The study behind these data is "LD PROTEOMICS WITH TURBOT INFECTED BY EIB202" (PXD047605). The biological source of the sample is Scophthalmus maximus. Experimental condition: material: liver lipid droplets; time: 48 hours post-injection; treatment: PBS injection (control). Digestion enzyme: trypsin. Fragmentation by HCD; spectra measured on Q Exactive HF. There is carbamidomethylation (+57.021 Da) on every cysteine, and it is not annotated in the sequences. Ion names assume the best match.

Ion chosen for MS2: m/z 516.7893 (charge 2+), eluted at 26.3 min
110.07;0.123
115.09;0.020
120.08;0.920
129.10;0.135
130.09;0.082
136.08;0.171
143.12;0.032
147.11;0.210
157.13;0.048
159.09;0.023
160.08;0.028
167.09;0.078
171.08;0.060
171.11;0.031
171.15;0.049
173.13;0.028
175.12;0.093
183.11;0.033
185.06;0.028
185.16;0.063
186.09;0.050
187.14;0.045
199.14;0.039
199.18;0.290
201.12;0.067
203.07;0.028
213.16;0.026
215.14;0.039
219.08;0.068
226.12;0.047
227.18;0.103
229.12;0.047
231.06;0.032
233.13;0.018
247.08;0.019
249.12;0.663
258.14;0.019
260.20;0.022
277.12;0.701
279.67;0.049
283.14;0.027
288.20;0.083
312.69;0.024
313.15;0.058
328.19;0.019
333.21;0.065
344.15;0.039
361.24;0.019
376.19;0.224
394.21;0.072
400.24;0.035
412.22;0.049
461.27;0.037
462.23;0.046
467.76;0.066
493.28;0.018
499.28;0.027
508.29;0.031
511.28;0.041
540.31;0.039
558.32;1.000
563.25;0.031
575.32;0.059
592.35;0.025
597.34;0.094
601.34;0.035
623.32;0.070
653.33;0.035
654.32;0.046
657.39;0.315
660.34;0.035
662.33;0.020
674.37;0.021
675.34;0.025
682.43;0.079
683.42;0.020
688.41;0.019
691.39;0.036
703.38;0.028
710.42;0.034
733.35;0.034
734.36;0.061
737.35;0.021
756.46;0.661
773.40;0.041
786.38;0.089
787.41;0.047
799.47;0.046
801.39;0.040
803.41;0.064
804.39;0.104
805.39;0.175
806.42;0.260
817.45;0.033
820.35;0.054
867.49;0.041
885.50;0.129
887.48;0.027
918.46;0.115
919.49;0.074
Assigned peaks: {"147.11": "y1 +K", "333.21": "y3 +SV", "461.27": "y4 +Q", "558.32": "y5 +P", "279.67": "y5(2+)", "657.39": "y6 +V", "756.46": "y7 +V", "885.50": "y8 +E", "277.12": "b2 +FE", "376.19": "b3 +V", "787.41": "b7", "129.10": "y1-H2O", "130.09": "y1-NH3", "540.31": "y5-H2O", "867.49": "y8-H2O", "249.12": "a2", "171.15": "int. VV-CO", "199.14": "int. VV", "201.12": "int. EV-CO", "226.12": "int. PQ", "229.12": "int. EV", "313.15": "int. PQS", "328.19": "int. EVV", "412.22": "int. VPQS", "120.08": "F immonium"}
Rank 1: FEVVPQSVK [99%]
PTMs: none; Monoisotopic mass: 1031.5651 Da; Matched intensity: 58%; Residues whose order the peaks leave open: none